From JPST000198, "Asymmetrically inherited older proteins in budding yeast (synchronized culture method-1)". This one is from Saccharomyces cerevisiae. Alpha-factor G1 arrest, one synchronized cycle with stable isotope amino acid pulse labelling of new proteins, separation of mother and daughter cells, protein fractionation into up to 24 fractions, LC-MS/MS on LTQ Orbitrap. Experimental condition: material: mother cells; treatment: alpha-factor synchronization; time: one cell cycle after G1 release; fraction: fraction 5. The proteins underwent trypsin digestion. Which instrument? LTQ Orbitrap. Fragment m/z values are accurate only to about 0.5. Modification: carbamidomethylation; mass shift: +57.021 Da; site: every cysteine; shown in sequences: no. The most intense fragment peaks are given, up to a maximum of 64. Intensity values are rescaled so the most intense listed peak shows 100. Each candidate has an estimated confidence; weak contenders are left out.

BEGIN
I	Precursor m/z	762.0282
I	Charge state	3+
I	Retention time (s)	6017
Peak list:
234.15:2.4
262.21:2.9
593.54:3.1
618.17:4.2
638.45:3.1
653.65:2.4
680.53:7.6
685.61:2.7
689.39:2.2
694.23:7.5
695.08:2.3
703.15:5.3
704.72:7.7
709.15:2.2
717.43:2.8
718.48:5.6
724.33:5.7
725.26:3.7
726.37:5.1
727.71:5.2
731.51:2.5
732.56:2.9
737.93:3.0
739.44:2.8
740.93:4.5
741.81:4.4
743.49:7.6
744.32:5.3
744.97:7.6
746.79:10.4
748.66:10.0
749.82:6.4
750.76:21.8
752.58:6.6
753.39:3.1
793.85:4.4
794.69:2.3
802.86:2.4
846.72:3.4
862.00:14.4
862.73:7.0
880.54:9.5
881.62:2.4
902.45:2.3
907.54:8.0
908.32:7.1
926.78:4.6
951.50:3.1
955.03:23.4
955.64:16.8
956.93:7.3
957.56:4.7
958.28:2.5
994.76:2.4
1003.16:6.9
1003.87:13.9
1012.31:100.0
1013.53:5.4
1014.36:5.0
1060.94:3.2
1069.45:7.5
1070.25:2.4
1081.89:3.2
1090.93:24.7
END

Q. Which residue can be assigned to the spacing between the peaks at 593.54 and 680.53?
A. The two peaks differ by 86.99; this matches serine (S), residue mass 87.03.

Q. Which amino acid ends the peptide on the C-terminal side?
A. Lysine [K].

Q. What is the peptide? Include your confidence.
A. NFNGEWETAHFASLSDAFLK (very high, 99%)

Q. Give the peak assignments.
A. b2 at 262.21 | y5 at 593.54 | y6 at 680.53 | y13++ at 704.72 | b13++ at 746.79 | b6 at 748.66 | y15++ at 862.00 | y8 at 880.54 | y8 isotope at 881.62 | y16++ at 926.78 | y9 at 951.50 | y17++ at 955.03 | y18++ at 1012.31

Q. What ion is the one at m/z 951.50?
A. m/z 951.50 corresponds to y9, i.e. the last 9 residues (ASLSDAFLK), charge 1+.

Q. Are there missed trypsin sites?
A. There are none.

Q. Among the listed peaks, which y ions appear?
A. y5, y6, y8, y9, y13, y15, y16, y17 and y18.

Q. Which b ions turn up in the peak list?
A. b2, b6 and b13.